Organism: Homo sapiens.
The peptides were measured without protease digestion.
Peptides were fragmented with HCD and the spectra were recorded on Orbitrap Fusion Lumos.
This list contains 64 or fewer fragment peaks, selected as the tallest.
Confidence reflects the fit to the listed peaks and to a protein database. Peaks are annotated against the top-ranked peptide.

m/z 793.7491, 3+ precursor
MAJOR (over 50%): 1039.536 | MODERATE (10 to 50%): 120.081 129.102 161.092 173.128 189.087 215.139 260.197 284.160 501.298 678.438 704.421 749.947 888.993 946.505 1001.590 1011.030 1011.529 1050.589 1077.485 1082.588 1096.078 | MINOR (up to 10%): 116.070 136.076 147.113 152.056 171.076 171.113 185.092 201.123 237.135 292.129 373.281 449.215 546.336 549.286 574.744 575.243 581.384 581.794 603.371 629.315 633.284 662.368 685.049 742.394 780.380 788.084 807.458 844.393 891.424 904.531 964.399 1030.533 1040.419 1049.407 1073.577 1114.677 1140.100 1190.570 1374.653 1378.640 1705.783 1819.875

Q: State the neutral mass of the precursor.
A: From (m/z − 1.00728) × 3 we get 2378.225 Da.

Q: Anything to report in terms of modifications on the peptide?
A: No modification to report.

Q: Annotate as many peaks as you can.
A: y1 +K = 147.113; y2 +L = 260.197; y3 +I = 373.281; y5 +TE = 603.371; y6 +T = 704.421; y8 +SI = 904.531; y9 +P = 1001.590; y9++ = 501.298; y10 +L = 1114.677; y13++ +ERV = 749.947; y14++ +D = 807.458; y15++ +Y = 888.993; y16++ +D = 946.505; y17++ +E = 1011.030; y18++ +G = 1039.536; y19++ +I = 1096.078; b2 +TS = 189.087; b11++ = 633.284; b12 +L = 1378.640; y1-H2O = 129.102; y18-H2O++ = 1030.533; b2-H2O = 171.076; b3-H2O = 284.160; b10-H2O++ = 574.744; b10-NH3++ = 575.243; a2 = 161.092; internal IG = 171.113; internal SI-CO = 173.128; internal PS = 185.092; internal SI = 201.123; internal IT = 215.139; internal PSITTE = 629.315; immonium Y = 136.076; y17++ isotope = 1011.529

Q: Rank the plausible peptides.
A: TSIGEDYDERVLPSITTEILK (very strong, 99%)

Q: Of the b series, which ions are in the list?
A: b2, b11 and b12.

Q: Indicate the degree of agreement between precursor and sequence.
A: Calculated m/z: 793.7478; error: +1.6 ppm.